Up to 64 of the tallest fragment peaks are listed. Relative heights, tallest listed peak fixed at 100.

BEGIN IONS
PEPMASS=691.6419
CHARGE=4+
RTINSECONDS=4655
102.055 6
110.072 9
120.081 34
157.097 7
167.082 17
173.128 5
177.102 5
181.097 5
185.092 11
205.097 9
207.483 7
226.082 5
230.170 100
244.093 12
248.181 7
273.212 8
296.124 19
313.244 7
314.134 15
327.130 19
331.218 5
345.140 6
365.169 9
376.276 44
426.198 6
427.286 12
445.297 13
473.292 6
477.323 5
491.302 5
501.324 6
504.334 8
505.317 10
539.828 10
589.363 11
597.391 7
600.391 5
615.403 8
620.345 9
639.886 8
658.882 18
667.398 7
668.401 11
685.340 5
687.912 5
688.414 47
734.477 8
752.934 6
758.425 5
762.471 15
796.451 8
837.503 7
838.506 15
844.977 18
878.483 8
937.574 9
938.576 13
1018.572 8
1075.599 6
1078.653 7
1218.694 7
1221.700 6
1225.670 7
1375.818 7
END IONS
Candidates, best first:
  FGLSK(tmt)PSEPSEPTVTK(tmt)EDK(tmt) [99%]
Elemental formula: C115[13C]12H206N25[15N]3O39
Calculated mass: 2762.5311 Da
Mass error: +2.7 ppm
Explained intensity: 55%
Backbone bonds with an ion: 12 of 18
Measured neutral mass: 2762.538 Da
Stretches of unproven order: F1-G2, L3-K5, P6-E8, T15-K16
Peaks accounted for:
230.170: tag ion
688.414: y8^2
376.276: y1
120.081: F immonium
296.124: PSE-H2O internal
844.977: y11^2
314.134: PSE internal
762.471: b5
589.363: y6^2
539.828: y5^2
205.097: b2
620.345: y3
734.477: a5
639.886: y7^2
796.451: y10^2
615.403: GLSK(tmt) internal
1078.653: y5
1375.818: y8
752.934: y9^2
1075.599: b8
102.055: E immonium
473.292: y2-H2O
177.102: a2
491.302: y2
758.425: b17^3

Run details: In terms of species, the sample is from Mus musculus. Sample conditions: material: heart; mixed conditions: sexes and strains or genotypes in one TMT set; fraction: 3. Proteins were subjected to digestion with trypsin. MS2 spectra: HCD, acquired on Q Exactive HF.